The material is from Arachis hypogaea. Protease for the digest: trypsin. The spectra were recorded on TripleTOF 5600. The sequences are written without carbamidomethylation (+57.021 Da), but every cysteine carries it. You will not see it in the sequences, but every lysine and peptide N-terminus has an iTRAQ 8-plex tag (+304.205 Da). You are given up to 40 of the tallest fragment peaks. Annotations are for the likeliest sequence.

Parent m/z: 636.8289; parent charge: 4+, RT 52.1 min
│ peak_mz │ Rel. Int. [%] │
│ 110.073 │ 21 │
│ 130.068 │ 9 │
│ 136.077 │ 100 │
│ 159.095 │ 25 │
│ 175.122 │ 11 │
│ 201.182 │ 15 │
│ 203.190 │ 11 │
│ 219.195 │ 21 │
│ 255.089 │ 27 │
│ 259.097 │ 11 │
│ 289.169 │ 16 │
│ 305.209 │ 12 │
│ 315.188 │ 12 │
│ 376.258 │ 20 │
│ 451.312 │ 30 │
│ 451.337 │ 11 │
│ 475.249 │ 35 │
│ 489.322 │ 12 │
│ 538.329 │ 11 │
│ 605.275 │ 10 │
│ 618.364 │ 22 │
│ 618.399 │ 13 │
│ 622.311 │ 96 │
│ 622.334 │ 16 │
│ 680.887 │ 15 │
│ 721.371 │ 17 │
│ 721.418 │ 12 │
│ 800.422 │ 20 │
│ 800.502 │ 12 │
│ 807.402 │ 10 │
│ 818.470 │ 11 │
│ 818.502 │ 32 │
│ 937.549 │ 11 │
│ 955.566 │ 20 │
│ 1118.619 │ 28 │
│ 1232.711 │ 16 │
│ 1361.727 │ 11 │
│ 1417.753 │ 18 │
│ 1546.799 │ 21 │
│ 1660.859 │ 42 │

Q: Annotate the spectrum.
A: y1 +R = 175.122; y3 +GG = 289.169; y4 +W = 475.249; y5 +F = 622.311; y6 +V = 721.371; b1 +A = 376.258; b5 = 818.502; b6 +H = 955.566; b7 +Y = 1118.619; b9 2+ +LE = 680.887; b10 +G = 1417.753; b11 +E = 1546.799; b12 +N = 1660.859; y5-NH3 = 605.275; b5-H2O = 800.502; b6-H2O = 937.549; imm. H = 110.073; imm. Y = 136.077; imm. W = 159.095

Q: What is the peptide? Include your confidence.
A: ALEVTHYLEGENYVFWGGR
Est. probability: 0.99
Alternatives: none in contention